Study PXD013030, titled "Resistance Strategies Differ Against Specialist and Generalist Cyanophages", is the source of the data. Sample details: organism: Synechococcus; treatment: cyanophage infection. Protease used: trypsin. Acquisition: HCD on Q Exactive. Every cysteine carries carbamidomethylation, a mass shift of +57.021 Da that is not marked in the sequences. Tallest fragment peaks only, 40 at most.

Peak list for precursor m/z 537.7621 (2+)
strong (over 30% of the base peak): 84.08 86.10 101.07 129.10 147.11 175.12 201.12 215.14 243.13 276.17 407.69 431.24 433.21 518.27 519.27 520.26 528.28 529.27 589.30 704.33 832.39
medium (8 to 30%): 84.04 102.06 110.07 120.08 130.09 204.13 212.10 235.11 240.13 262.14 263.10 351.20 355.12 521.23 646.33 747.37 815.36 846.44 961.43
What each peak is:
86.10  Imm-L/I
175.12  y1
215.14  a2
832.39  y8
704.33  y7
518.27  y5
589.30  y6
407.69  y8-H2O++
243.13  b2
101.07  Imm-Q
431.24  y4
84.04  Imm-E-H2O
815.36  y8-NH3
961.43  y9
102.06  Imm-E
Candidate: IEQDASGQAR
Certainty: 99%
Molecular formula: C42H71N15O18 | Explained intensity: 45% | Backbone bonds with an ion: 7 of 9 | Specificity: one end was not made by the enzyme | Order not shown by the fragments: G7-A9